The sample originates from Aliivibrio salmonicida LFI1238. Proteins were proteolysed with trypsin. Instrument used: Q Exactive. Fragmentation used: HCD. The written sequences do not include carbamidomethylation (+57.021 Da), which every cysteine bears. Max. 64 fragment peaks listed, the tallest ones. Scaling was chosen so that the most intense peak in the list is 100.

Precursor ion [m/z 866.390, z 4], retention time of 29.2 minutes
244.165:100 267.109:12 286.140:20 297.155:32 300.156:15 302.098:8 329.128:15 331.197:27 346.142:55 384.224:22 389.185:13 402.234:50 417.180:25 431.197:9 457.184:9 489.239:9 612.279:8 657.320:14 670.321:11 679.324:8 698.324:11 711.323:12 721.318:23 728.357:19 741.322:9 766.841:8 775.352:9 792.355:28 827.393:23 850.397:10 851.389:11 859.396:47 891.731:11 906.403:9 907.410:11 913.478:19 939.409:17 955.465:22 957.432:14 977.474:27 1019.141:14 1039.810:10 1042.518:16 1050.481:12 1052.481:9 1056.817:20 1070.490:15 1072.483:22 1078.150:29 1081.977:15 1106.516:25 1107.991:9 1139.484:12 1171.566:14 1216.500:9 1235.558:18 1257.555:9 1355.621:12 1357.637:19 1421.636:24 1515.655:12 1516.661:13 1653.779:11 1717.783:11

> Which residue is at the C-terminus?
That is lysine (K).

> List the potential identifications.
MVDALNFHEKN[+0.9840]GEVCPAQWEEGKAGM[+15.9949]DASPK
Probability correct: 90%

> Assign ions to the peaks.
244.165 -> y2 | 267.109 -> internal-HE | 286.140 -> internal-VDA | 297.155 -> internal-PAQ | 300.156 -> internal-DAL | 302.098 -> internal-N[+0.9840]GE | 329.128 -> internal-CPA | 331.197 -> y3 | 346.142 -> b3 | 384.224 -> y4-18 | 389.185 -> a4 | 402.234 -> y4 | 417.180 -> b4 | 457.184 -> internal-CPAQ | 489.239 -> y10^2 | 612.279 -> internal-PAQWE | 657.320 -> y7-64 | 679.324 -> y13-64^2 | 711.323 -> y13^2 | 721.318 -> y7 | 728.357 -> y8-64 | 741.322 -> internal-PAQWEE | 766.841 -> y14-17^2 | 775.352 -> y14^2 | 792.355 -> y8 | 827.393 -> y16-64^2 | 850.397 -> y16-18^2 | 859.396 -> y16^2 | 907.410 -> y17-64^2 | 913.478 -> y10-64 | 939.409 -> y17^2 | 957.432 -> b17^2 | 977.474 -> y10 | 1039.810 -> y28^3 | 1042.518 -> y11-64 | 1078.150 -> y29^3 | 1081.977 -> y20^2 | 1106.516 -> y11 | 1139.484 -> y21^2 | 1171.566 -> y12-64 | 1235.558 -> y12 | 1357.637 -> y13-64 | 1421.636 -> y13 | 1653.779 -> y16-64 | 1717.783 -> y16